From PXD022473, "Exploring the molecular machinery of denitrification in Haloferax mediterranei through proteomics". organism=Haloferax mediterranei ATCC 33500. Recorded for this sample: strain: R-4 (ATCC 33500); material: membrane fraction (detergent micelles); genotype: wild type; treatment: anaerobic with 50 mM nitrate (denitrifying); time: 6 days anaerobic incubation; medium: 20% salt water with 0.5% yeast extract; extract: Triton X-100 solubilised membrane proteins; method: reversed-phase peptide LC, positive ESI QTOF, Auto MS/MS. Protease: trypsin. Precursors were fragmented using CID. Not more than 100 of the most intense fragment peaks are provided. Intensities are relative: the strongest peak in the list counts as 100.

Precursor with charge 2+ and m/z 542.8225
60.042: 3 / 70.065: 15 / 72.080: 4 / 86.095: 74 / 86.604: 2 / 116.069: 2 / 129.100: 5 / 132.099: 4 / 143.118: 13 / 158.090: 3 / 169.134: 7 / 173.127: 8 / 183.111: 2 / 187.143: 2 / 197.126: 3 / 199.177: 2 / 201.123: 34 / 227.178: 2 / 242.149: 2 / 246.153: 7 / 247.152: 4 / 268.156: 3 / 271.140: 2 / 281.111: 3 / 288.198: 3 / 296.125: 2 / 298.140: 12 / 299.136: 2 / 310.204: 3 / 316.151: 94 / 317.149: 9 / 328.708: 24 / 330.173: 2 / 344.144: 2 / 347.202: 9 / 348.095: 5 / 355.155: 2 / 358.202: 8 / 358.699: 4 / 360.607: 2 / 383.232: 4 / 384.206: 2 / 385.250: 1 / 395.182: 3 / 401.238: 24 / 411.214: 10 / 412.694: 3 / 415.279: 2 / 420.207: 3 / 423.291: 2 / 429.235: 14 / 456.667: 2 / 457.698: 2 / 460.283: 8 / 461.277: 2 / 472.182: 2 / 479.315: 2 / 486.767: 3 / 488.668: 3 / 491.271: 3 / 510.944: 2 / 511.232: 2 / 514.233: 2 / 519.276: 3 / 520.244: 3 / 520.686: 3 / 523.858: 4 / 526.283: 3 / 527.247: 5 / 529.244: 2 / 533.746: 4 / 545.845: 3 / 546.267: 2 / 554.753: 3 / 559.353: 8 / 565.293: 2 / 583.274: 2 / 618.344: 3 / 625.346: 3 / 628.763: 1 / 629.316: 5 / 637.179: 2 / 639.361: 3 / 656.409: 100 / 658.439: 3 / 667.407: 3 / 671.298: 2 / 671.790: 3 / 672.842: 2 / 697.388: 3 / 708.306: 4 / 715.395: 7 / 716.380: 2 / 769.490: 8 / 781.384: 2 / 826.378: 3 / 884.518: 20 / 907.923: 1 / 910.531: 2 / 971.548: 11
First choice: LSDLPVLTAR (confident, 99%)
PTMs: none
Elemental formula: C48H85N13O15
Calculated monoisotopic mass: 1083.6288 Da
Mass error: +1.5 ppm
Share of listed intensity explained: 69%
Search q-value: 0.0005
Protein: Stress response protein (usp, I3RBA8)
Location: 129-138
Organism: Haloferax mediterranei
Annotated peaks:
immonium P	70.065
immonium V	72.080
immonium L/I	86.095
y1-NH3	158.090
int(PV-CO)	169.134
a2	173.127
b2-H2O	183.111
int(PV)	197.126
b2	201.123
y2	246.153
b3-H2O	298.140
b3	316.151
y6++	328.708
y3-NH3	330.173
y3	347.202
y7++	385.250
a4	401.238
b4	429.235
y4	460.283
b5	526.283
y5	559.353
b6	625.346
y6	656.409
y7	769.490
y8	884.518
b9	910.531
y9	971.548